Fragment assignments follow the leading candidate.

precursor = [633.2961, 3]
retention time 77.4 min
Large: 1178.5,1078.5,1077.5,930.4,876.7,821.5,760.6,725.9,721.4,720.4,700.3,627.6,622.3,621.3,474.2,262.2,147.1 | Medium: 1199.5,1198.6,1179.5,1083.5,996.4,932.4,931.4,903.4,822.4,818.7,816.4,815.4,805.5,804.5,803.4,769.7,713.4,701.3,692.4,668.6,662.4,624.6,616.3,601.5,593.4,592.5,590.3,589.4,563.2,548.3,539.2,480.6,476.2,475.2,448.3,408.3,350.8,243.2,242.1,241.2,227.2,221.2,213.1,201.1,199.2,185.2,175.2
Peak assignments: [(147.1, "y1"), (199.2, "b1"), (262.2, "y2"), (350.8, "y6²⁺"), (408.3, "y7²⁺"), (448.3, "y4"), (474.2, "b4"), (539.2, "y9²⁺"), (563.2, "y5"), (593.4, "a5"), (621.3, "b5"), (622.3, "b5 M+1"), (627.6, "precursor-H2O³⁺"), (668.6, "b11²⁺"), (692.4, "a6"), (700.3, "y6"), (720.4, "b6"), (721.4, "b6 M+1"), (725.9, "b12²⁺"), (760.6, "b13-H2O²⁺"), (769.7, "b13²⁺"), (803.4, "b7-H2O"), (804.5, "b7-NH3"), (815.4, "y7"), (821.5, "b7"), (822.4, "b7 M+1"), (876.7, "b15²⁺"), (930.4, "y8"), (931.4, "y8 M+1"), (1077.5, "y9"), (1078.5, "y9 M+1"), (1083.5, "b9"), (1178.5, "y10"), (1179.5, "y10 M+1"), (1198.6, "b10"), (1199.5, "b10 M+1")]
Best match: [Acetyl]-RGFAFVTFDDHDSVDK, uncertain
Precursor neutral mass: 1896.866 Da

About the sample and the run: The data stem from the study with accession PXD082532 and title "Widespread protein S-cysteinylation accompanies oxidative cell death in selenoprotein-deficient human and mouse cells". Species in the dataset: Homo sapiens and Mus musculus. Recorded for this sample: extract: in-gel tryptic digest. The proteins underwent trypsin digestion. The spectra come from Orbitrap Fusion Lumos, and fragmentation was by HCD. Fragments were measured at unit resolution, so match them within 0.5 m/z.